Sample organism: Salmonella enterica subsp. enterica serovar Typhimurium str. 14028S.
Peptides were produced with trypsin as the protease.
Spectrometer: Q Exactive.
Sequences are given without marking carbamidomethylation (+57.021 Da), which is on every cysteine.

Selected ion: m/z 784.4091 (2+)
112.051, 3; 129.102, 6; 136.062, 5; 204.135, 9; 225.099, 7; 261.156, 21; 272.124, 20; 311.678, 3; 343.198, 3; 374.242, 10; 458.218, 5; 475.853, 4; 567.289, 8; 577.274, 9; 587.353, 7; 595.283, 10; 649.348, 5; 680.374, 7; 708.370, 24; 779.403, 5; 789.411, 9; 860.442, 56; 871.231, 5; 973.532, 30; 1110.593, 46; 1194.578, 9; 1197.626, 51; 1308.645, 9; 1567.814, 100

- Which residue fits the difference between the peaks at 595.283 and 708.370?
  Between the peaks lies a gap of 113.087, matching leucine or isoleucine (L/I), for which the residue mass is 113.084.

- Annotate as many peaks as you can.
  1567.814 = prec, 860.442 = y9, 1197.626 = y12, 1110.593 = y11, 973.532 = y10, 708.370 = b7, 261.156 = y3, 272.124 = b3, 374.242 = y4, 595.283 = b6, 577.274 = b6-H2O, 789.411 = y8, 1194.578 = b12, 204.135 = y2, 567.289 = a6, 225.099 = int. SH, 680.374 = a7, 587.353 = y6, 129.102 = y1-H2O, 779.403 = b8

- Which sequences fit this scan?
  GDVVSHIASDNVLGGK (firm, 99%)

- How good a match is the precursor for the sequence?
  m/z calculated: 784.4074. Resulting error: +2.2 ppm.

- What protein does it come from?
  Ribose import binding protein RbsB (rbsB, P0A2C5, Salmonella typhimurium), residues 120 to 135; number of other genes with the same peptide: 4.

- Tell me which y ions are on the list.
  y2, y3, y4, y6, y8, y9, y10, y11 and y12.

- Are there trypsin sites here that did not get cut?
  No missed sites.